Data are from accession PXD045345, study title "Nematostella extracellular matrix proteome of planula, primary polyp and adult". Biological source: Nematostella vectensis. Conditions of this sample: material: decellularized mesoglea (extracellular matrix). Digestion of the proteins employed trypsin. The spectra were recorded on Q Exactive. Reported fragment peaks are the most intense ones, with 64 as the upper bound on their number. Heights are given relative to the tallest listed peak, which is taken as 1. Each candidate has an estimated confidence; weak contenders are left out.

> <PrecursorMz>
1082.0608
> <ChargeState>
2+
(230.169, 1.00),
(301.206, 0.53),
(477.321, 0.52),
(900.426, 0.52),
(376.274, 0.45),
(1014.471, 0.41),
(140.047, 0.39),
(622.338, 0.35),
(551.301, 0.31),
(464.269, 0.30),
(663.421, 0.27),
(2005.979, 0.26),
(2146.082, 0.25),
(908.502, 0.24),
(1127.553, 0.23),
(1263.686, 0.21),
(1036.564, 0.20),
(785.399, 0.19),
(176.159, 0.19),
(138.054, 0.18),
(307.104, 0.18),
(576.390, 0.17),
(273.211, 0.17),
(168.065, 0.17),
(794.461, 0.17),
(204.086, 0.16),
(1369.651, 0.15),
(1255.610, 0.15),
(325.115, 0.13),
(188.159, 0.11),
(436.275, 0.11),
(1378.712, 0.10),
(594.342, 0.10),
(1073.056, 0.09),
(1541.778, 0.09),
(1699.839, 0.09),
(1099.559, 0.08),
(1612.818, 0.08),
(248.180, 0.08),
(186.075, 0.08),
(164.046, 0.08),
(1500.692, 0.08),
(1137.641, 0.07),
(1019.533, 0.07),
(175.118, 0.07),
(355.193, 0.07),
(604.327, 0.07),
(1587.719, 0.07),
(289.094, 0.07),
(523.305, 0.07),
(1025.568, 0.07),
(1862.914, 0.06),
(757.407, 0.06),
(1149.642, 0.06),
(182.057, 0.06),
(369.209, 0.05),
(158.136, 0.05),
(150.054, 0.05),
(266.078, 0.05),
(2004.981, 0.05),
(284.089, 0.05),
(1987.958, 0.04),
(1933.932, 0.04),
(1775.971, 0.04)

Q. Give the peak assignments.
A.
ion	m/z
y1 +K[+229.1629]	376.27
y2 +T	477.32
y3 +V	576.39
y4 +S	663.42
y5 +M	794.46
y6 +N	908.50
y7 +Q	1036.56
y8 +I	1149.64
y9 +N	1263.69
y10 +D	1378.71
y11 +Y	1541.78
y12 +A	1612.82
y13 +S	1699.84
y14 +Y	1862.91
b1 +[+229.1629]-A	301.21
b2 +Y	464.27
b3 +S	551.30
b4 +A	622.34
b5 +Y	785.40
b6 +D	900.43
b7 +N	1014.47
b8 +I	1127.55
b9 +Q	1255.61
b10 +N	1369.65
b11 +M	1500.69
b12 +S	1587.72
y7-17	1019.53
b4-18	604.33
a1	273.21
a2	436.28
a3	523.31
a4	594.34
a5	757.41
a8	1099.56
p-18(2+)	1073.06
intact tag	230.17

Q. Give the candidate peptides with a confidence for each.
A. [+229.1629]-AYSAYDNIQNMSVTK[+229.1629]
Match confidence: 99%
Other possibilities: none in contention

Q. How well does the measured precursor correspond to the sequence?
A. The theoretical value, m/z 1082.0615, yields a relative error of -0.6 ppm.

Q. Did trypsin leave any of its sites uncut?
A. No, none.